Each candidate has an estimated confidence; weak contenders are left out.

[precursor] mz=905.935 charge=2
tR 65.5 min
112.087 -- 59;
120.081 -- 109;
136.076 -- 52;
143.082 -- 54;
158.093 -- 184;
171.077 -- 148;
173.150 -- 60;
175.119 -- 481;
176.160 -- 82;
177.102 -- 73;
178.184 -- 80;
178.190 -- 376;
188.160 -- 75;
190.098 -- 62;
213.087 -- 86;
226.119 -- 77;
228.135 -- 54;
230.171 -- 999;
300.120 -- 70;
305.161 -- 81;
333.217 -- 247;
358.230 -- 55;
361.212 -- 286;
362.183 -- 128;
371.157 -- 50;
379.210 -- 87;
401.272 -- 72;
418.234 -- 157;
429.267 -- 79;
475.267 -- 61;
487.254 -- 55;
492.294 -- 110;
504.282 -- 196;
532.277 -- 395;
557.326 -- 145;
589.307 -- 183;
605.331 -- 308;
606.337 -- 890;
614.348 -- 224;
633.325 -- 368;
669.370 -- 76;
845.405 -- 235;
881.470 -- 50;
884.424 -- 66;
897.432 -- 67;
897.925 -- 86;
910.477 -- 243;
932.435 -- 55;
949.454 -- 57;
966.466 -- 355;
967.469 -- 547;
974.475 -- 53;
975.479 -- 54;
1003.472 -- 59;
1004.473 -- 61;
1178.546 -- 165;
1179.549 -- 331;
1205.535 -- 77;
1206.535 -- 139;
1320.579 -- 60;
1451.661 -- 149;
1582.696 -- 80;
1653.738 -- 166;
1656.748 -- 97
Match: (+229.16)-MGNTPDSASDNLGFR
Match confidence: 99%
Competing matches: nothing close
Elemental formula: C72[13C]4H120N21[15N]O27S; Explained intensity: 62%; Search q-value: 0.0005
Annotation: imm R-NH3 = 112.087, imm F = 120.081, y1-NH3 = 158.093, y1 = 175.119, int(PD) = 213.087, int(NL) = 228.135, tag ion = 230.171, int(PDS) = 300.120, y2-NH3 = 305.161, a1 = 333.217, b1 = 361.212, y3-NH3 = 362.183, int(PDSA) = 371.157, y3 = 379.210, b2 = 418.234, y4-NH3 = 475.267, y4 = 492.294, a3 = 504.282, b3 = 532.277, y5-NH3 = 589.307, a4 = 605.331, y5 = 606.337, b4 = 633.325, b6 = 845.405, b7 = 932.435, y9 = 966.466, a8 = 975.479, b8 = 1003.472, b8 isotope = 1004.473, y11 = 1178.546, b10 = 1205.535

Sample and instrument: Sample from Homo sapiens. For digestion, trypsin was used. Recorded with HCD fragmentation (instrument: Q Exactive).